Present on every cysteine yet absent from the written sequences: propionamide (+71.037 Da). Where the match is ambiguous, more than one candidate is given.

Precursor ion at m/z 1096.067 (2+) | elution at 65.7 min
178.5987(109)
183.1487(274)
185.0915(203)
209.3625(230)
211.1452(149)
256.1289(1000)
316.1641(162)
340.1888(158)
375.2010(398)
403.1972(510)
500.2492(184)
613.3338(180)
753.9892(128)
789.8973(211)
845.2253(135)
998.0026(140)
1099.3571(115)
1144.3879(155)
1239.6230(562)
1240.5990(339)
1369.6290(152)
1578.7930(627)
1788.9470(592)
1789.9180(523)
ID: SPAFPLPLEPYTQEFLWR
Reliability: probable, 90%
Alternative assignments: none found
Share of listed intensity explained: 64%
Protein: General transcription factor 3C polypeptide 1 (Gtf3c1, Q8K284)
Residues: 32-49
Neutral mass: 2190.119 Da
Ion assignments:
- 183.15: int(PL-CO)
- 185.09: b2
- 211.15: int(PL)
- 256.13: b3
- 316.16: int(PAF)
- 340.19: int(PLE)
- 375.20: a4
- 403.20: b4
- 500.25: b5
- 613.33: b6
- 789.90: y12++
- 1239.62: y9
- 1578.79: y12

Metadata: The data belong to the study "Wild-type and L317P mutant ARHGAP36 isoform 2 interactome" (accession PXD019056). The origin of the sample is Mus musculus. Experimental condition: strain: NIH-3T3; material: fibroblast cells; treatment: retroviral transduction of ARHGAP36-LAP; time: 24 hours after transduction; medium: DMEM with 10% calf serum; extract: LAP tandem affinity purification (anti-GFP and S-protein beads), on-bead digest. For digestion, trypsin was used.